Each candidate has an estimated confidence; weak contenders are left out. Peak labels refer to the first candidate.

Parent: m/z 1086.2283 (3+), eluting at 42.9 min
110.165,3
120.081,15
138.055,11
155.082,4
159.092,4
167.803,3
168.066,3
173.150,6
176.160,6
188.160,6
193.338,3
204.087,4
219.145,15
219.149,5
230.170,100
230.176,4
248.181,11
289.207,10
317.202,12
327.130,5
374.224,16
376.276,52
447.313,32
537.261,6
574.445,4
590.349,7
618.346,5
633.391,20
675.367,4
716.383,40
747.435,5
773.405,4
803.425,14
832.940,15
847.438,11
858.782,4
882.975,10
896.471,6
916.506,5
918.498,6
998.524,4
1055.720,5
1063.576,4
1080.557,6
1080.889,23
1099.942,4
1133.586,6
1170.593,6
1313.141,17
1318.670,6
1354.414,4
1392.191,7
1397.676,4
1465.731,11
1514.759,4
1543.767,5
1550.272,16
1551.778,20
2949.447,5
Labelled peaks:
imm. F 120.081
GP internal 155.082
imm. W 159.092
tag ion 230.170
a1 289.207
b1 317.202
PDN internal 327.130
b2 374.224
y1 376.276
y2 447.313
a4 590.349
b4 618.346
y3 633.391
b5 675.367
b11^2 716.383
y4 747.435
b12^2 773.405
b6 803.425
y14-H2O^2 847.438
b14^2 896.471
b7 916.506
y6 918.498
b16^2 998.524
b8 1063.576
prec-NH3^3 1080.557
prec-NH3^3 M+1 1080.889
y9 1133.586
y11 1318.670
y12 1465.731
Proposed peptide: (tmt)-SGPFGQIFRPDNFVFGQSGAGNNWAK(tmt) (prob. 99%)
Formula: C144[13C]8H220N38[15N]2O40
Calculated mass: 3255.6620 Da
Backbone bonds with an ion: 18 of 25
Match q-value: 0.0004

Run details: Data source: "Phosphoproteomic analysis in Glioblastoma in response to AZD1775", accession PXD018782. Derived from Homo sapiens. Digestion was done with trypsin. Fragment ions were generated by HCD.